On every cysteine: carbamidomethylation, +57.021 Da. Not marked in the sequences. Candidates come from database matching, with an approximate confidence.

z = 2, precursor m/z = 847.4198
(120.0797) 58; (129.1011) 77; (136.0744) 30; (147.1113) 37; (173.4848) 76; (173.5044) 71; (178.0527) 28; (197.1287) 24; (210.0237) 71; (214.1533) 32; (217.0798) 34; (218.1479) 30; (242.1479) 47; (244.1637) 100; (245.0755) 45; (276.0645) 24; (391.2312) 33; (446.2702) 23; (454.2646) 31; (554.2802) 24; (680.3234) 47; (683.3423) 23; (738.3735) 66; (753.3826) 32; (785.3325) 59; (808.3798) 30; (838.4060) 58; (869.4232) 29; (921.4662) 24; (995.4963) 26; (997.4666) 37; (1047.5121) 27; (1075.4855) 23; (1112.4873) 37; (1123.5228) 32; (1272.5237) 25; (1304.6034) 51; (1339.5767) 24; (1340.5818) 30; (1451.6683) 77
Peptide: QLLDTSDIQGEEFAK
How sure: near certain
Other possibilities: none close
Chemical formula: C73H116N18O28 | Calculated monoisotopic mass: 1692.8206 Da | Mass error: +2.6 ppm | Share of listed intensity explained: 37% | Protein: Receptor-interacting serine/threonine-protein kinase 2 (Ripk2, P58801) | Position in protein: 488-502 | Organism: Mus musculus | Neutral mass: 1692.825 Da
Interpreted peaks: y1-H2O = 129.1011 | p-H2O 2+ = 838.4060 | immonium F = 120.0797 | y6 = 680.3234 | b2 = 242.1479 | b9-NH3 = 997.4666 | y1 = 147.1113 | y10 = 1123.5228 | a2 = 214.1533 | y12 13C = 1340.5818 | y2 = 218.1479 | y7 = 808.3798 | b8-NH3 = 869.4232 | y8 = 921.4662 | y12 = 1339.5767 | b5-NH3 = 554.2802

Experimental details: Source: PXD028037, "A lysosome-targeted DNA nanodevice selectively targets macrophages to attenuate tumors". The sample material stems from Mus musculus. The digest was prepared with trypsin. Recorded with HCD fragmentation (instrument: Orbitrap Fusion Lumos).